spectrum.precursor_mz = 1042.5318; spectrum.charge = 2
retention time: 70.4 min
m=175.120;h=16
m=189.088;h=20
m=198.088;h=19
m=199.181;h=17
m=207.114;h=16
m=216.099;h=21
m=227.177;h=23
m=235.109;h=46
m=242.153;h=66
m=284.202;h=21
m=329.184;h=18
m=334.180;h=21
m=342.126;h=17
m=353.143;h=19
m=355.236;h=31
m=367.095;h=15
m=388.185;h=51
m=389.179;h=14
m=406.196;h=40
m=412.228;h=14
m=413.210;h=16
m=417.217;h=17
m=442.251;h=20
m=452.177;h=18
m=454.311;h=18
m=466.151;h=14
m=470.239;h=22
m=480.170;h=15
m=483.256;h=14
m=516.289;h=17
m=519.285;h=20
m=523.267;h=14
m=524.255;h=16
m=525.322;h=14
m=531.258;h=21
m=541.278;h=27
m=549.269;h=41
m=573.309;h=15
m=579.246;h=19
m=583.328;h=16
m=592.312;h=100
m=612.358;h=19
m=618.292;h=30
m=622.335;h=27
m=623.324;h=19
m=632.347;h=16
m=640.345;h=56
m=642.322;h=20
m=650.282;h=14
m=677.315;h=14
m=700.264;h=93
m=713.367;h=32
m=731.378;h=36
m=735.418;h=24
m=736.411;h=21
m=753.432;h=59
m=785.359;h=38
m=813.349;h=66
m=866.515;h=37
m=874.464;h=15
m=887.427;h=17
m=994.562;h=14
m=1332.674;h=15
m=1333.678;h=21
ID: YAVGSAC[+47.9847]IGGGQGIAVIIQSTA [tentative]
Neutral mass: 2083.049 Da
Labelled peaks:
m=175.120;h=16 = ?
m=189.088;h=20 = ?
m=198.088;h=19 = internal GSA-H2O
m=199.181;h=17 = ?
m=207.114;h=16 = a2
m=216.099;h=21 = internal GSA
m=227.177;h=23 = ?
m=235.109;h=46 = b2
m=242.153;h=66 = internal GIA
m=284.202;h=21 = ?
m=329.184;h=18 = internal IQS
m=334.180;h=21 = b3
m=342.126;h=17 = ?
m=353.143;h=19 = ?
m=355.236;h=31 = internal IIQ
m=367.095;h=15 = internal GSAC[+47.9847]
m=388.185;h=51 = y4-H2O
m=389.179;h=14 = ?
m=406.196;h=40 = y4
m=412.228;h=14 = ?
m=413.210;h=16 = ?
m=417.217;h=17 = ?
m=442.251;h=20 = ?
m=452.177;h=18 = ?
m=454.311;h=18 = ?
m=466.151;h=14 = ?
m=470.239;h=22 = ?
m=480.170;h=15 = ?
m=483.256;h=14 = ?
m=516.289;h=17 = ?
m=519.285;h=20 = y5
m=523.267;h=14 = ?
m=524.255;h=16 = ?
m=525.322;h=14 = ?
m=531.258;h=21 = b6-H2O
m=541.278;h=27 = ?
m=549.269;h=41 = b6
m=573.309;h=15 = ?
m=579.246;h=19 = ?
m=583.328;h=16 = ?
m=592.312;h=100 = ?
m=612.358;h=19 = ?
m=618.292;h=30 = ?
m=622.335;h=27 = ?
m=623.324;h=19 = ?
m=632.347;h=16 = ?
m=640.345;h=56 = ?
m=642.322;h=20 = ?
m=650.282;h=14 = ?
m=677.315;h=14 = ?
m=700.264;h=93 = b7
m=713.367;h=32 = ?
m=731.378;h=36 = ?
m=735.418;h=24 = ?
m=736.411;h=21 = ?
m=753.432;h=59 = ?
m=785.359;h=38 = a8
m=813.349;h=66 = b8
m=866.515;h=37 = ?
m=874.464;h=15 = ?
m=887.427;h=17 = ?
m=994.562;h=14 = ?
m=1332.674;h=15 = ?
m=1333.678;h=21 = ?

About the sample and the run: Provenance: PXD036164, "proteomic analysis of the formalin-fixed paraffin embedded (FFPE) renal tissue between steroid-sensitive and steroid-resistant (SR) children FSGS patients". The specimen is from Homo sapiens. Experimental condition: material: kidney biopsy, formalin-fixed paraffin-embedded; clinical group: focal segmental glomerulosclerosis (children). Proteolysis was carried out with trypsin. Peptides were fragmented with HCD and the spectra were recorded on Q Exactive HF.